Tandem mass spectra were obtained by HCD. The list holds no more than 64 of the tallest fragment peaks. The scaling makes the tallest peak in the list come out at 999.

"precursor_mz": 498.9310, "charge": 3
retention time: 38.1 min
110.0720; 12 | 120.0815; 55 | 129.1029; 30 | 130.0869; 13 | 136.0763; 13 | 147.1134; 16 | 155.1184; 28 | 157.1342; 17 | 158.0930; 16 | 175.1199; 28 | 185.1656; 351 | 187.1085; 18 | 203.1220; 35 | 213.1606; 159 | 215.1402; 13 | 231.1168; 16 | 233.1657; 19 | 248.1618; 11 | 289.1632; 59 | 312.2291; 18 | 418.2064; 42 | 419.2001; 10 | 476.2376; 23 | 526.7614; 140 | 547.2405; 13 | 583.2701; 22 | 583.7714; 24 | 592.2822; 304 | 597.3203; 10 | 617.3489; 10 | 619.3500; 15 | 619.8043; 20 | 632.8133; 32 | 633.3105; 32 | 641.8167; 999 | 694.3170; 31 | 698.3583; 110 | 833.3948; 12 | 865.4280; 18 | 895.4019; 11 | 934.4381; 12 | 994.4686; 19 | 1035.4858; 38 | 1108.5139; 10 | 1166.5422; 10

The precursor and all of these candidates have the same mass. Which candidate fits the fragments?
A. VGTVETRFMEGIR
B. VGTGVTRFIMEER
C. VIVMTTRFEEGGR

Candidate C. Match counts for b and y ions: 2 for A, 2 for B and 11 for C.

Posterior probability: 99%
Fragment assignments:
y(1): 175.1199
y(3): 289.1632
y(4): 418.2064
y(6): 694.3170
y(8)^2+: 476.2376
y(9)^2+: 526.7614
y(10)^2+: 592.2822
y(11)^2+: 641.8167
y(12)^2+: 698.3583
b(2): 213.1606
b(3): 312.2291
y(1)-NH3: 158.0930
y(7)-NH3: 833.3948
y(8)-NH3: 934.4381
y(9)-NH3: 1035.4858
y(10)-NH3^2+: 583.7714
y(11)-H2O^2+: 632.8133
a(2): 185.1656
internal VM-CO: 203.1220
internal VM: 231.1168
Imm-F: 120.0815
y(11)-H2O^2+ isotope: 633.3105